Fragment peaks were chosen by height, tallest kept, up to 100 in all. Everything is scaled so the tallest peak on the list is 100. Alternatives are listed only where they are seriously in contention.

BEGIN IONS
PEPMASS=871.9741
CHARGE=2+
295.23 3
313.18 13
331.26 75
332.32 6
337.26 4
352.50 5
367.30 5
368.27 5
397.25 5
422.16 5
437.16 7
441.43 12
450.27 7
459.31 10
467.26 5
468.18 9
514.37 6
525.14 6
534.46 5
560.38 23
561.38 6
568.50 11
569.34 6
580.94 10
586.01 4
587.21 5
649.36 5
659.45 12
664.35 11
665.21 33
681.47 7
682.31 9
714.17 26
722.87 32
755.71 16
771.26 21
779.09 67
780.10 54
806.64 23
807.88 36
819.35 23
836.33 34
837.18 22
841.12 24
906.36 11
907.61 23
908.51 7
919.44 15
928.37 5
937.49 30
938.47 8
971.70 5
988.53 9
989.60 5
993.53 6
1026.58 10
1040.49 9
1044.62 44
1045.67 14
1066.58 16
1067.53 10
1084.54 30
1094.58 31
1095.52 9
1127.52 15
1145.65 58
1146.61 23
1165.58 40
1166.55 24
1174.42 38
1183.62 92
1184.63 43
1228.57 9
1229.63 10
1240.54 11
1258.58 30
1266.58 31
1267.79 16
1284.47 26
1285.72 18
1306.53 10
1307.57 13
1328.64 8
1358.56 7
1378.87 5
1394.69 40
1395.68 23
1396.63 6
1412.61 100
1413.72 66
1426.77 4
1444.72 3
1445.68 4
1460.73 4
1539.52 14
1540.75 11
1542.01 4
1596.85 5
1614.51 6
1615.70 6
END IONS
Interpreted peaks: 1412.61 = b13 | 1183.62 = b11 | 331.26 = y3 | 1413.72 = b13 isotope | 1145.65 = y10 | 1044.62 = y9 | 1184.63 = b11 isotope | 1165.58 = b11-H2O | 1394.69 = b13-H2O | 836.33 = b8 | 722.87 = y13++ | 1266.58 = b12-H2O | 1258.58 = y11 | 937.49 = b9 | 1084.54 = b10 | 560.38 = y5 | 1146.61 = y10 isotope | 1395.68 = b13-H2O isotope | 806.64 = y15-H2O++ or y7 | 907.61 = y8 | 819.35 = b8-NH3 | 837.18 = b8 isotope | 1066.58 = b10-H2O | 919.44 = b9-H2O | 1045.67 = y9 isotope | 313.18 = y3-H2O | 659.45 = y6 | 459.31 = y4 | 1026.58 = y9-H2O | 682.31 = b7-NH3 | 468.18 = b5-NH3 | 938.47 = b9 isotope | 681.47 = b7-H2O | 908.51 = y8 isotope | 561.38 = y5 isotope | 1596.85 = b15 | 467.26 = b5-H2O | 1426.77 = y13-H2O | 1444.72 = y13
Plausible peptides:
* LANGELTHTFVTKPSK: very strong
Formula: C78H127N21O24
Monoisotopic mass: 1741.9363 Da
Bonds covered: 11 of 15
Observed mass: 1741.934 Da
Stretches of unproven order: L1-N3, G4-E5, P14-S15

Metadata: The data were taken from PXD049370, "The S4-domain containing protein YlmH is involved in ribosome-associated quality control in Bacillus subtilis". Biological source: Bacillus subtilis subsp. subtilis str. 168. Recorded for this sample: strain: 168; material: cells; medium: LB; extract: anti-FLAG affinity pull-down, in-gel tryptic digest. Digestion protease: trypsin. Tandem mass spectra were obtained on Q Exactive Plus. Fragment tolerance: 0.5 m/z.